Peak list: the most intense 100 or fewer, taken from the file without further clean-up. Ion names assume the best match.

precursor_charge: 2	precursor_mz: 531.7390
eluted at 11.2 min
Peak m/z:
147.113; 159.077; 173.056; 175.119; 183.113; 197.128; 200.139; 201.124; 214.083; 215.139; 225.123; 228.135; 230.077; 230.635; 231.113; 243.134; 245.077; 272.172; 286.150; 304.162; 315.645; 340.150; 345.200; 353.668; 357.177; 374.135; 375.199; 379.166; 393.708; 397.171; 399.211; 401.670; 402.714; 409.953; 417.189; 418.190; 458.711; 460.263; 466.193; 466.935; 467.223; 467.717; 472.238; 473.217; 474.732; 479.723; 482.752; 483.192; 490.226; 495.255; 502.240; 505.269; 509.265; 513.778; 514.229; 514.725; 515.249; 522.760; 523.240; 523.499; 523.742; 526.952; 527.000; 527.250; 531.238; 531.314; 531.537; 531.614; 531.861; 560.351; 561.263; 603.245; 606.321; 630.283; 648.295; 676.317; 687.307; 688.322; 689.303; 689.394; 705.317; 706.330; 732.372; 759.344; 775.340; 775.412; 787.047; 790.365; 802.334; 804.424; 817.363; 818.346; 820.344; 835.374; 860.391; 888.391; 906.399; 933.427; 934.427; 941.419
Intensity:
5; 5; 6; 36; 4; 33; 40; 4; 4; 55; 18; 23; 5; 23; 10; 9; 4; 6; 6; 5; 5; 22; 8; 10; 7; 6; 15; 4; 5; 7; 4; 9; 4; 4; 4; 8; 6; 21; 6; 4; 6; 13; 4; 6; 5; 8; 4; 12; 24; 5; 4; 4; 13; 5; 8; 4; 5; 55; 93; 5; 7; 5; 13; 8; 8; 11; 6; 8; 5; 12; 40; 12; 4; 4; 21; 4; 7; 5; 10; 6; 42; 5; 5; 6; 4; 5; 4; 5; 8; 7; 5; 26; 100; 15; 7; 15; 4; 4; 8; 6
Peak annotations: 175.119 y_1, 304.162 y_2, 375.199 y_3, 490.226 y_4, 561.263 y_5, 648.295 y_6, 705.317 y_7, 820.344 y_8, 933.427 y_9, 243.134 b_2, 286.150 y_2-H2O, 630.283 y_6-H2O, 315.645 y_6-H2O++, 687.307 y_7-H2O, 802.334 y_8-H2O, 401.670 y_8-H2O++, 225.123 b_2-H2O, 340.150 b_3-H2O, 397.171 b_4-H2O, 215.139 a_2
Peptide call: EIDGSADAER
How sure: confident
Mods: none
Chemical formula: C41H67N13O20
Precursor error: +0.9 ppm
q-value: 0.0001
Organism: Toxoplasma gondii
Observed mass: 1061.463 Da

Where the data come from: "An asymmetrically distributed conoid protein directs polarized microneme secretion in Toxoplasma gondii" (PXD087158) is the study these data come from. Species sampled: Toxoplasma gondii ME49. Proximity-labelling proteomics in Toxoplasma gondii to map protein neighbourhoods of the inner conoid. CF5-TurboID samples were compared with cytosolic TurboID controls, and N- and C-terminal ICAT TurboID fusions were compared with matching controls, with two to three biological replicates each. Experimental condition: extract: streptavidin enrichment of biotinylated proteins, in-gel tryptic digest. Digestion protease: trypsin.